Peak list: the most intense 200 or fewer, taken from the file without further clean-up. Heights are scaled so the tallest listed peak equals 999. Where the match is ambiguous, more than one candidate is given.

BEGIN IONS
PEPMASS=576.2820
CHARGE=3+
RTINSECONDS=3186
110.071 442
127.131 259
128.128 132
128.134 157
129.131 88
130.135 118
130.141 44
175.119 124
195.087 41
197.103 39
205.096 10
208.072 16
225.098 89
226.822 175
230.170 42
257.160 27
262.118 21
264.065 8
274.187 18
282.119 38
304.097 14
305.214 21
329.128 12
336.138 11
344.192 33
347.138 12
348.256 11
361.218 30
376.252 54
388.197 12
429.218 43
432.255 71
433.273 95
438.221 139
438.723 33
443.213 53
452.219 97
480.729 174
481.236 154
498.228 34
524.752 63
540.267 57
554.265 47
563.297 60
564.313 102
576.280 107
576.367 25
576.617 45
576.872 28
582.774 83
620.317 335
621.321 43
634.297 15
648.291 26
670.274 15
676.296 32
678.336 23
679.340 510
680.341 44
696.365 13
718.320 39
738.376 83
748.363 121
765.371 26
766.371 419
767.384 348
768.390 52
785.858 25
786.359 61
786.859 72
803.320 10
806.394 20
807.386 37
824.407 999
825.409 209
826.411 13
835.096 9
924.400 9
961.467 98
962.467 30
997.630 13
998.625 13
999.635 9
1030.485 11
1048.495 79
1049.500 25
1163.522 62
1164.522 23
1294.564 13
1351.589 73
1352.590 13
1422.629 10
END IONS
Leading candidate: [TMTpro]-AGMDSHGFGMASVR
Match confidence: high, 99%
Could also be: none
Calculated mass: 1725.8251 Da
Precursor error: -0.6 ppm
Matched intensity: 86%
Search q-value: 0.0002
Observed mass: 1725.824 Da
Residues whose order the peaks leave open: none
Assignments: 175.119 y1 | 274.187 y2 | 361.218 y3 | 432.255 y4 | 563.297 y5 | 620.317 y6 | 767.384 y7 | 824.407 y8 | 961.467 y9 | 1048.495 y10 | 524.752 y10^2 | 1163.522 y11 | 1294.564 y12 | 1351.589 y13 | 676.296 y13^2 | 376.252 b1 | 433.273 b2 | 564.313 b3 | 679.340 b4 | 766.371 b5 | 452.219 b6^2 | 480.729 b7^2 | 554.265 b8^2 | 582.774 b9^2 | 648.291 b10^2 | 257.160 y2-NH3 | 344.192 y3-NH3 | 806.394 y8-H2O | 807.386 y8-NH3 | 1030.485 y10-H2O | 748.363 b5-H2O | 443.213 b6-H2O^2 | 718.320 b12-H2O^2 | 348.256 a1 | 738.376 a5 | 576.280 precursor^3 | 195.087 HG internal | 197.103 SH-CO internal | 205.096 GF internal | 225.098 SH internal | 262.118 GFG internal | 282.119 SHG internal | 304.097 GMD internal | 336.138 FGM internal | 347.138 GMAS internal | 110.071 imm(H) | 305.214 intact tag | 127.131 reporter ion | 128.128 reporter ion | 128.134 reporter ion | 129.131 reporter ion | 130.135 reporter ion | 130.141 reporter ion | 576.617 precursor^3 13C | 621.321 y6 13C | 680.341 b4 13C | 768.390 y7 13C | 825.409 y8 13C | 826.411 y8 13C2 | 962.467 y9 13C | 1049.500 y10 13C | 1164.522 y11 13C | 1352.590 y13 13C

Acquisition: The protein sample was treated with trypsin for digestion. MS instrument: Orbitrap Fusion Lumos.